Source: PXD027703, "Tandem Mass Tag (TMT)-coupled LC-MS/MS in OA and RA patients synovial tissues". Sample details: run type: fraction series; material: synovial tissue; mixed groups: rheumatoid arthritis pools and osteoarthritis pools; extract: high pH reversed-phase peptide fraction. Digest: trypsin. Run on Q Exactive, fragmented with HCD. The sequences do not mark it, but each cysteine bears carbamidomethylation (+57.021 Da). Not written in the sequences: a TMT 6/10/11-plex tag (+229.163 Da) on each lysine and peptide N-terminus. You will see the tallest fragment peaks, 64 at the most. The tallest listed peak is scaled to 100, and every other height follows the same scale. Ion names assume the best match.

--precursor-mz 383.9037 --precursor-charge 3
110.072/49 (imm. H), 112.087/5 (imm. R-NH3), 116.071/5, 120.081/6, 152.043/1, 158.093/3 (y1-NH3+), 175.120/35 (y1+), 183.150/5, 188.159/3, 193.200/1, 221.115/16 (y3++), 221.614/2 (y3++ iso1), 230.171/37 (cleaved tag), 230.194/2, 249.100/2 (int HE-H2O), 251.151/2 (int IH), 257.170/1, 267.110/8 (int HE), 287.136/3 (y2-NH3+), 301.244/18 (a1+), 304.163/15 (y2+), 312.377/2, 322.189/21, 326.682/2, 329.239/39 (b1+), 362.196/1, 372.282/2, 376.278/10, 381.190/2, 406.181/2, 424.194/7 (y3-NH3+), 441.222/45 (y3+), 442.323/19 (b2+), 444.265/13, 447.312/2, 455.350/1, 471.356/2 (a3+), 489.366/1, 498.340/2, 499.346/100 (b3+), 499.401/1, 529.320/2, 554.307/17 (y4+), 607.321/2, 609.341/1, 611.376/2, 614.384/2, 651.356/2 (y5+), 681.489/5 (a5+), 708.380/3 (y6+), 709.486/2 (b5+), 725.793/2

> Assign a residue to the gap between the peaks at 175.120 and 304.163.
The gap comes to 129.043. The residue that fits is glutamate (E), residue mass 129.043.

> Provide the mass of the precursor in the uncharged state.
(m/z − 1.00728) × 3 = 1148.689 Da.

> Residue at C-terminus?
Arginine (R).

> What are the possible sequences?
VLGPIHER
Confidence in the match: 0.99

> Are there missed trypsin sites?
Zero.

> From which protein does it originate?
UDP-N-acetylglucosamine--dolichyl-phosphate N-acetylglucosaminephosphotransferase (DPAGT1, Q9H3H5), residues 370 to 377.

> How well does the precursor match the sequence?
Against the calculated m/z of 383.9029, the error is +2.1 ppm.

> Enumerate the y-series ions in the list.
y1, y2, y3, y4, y5 and y6.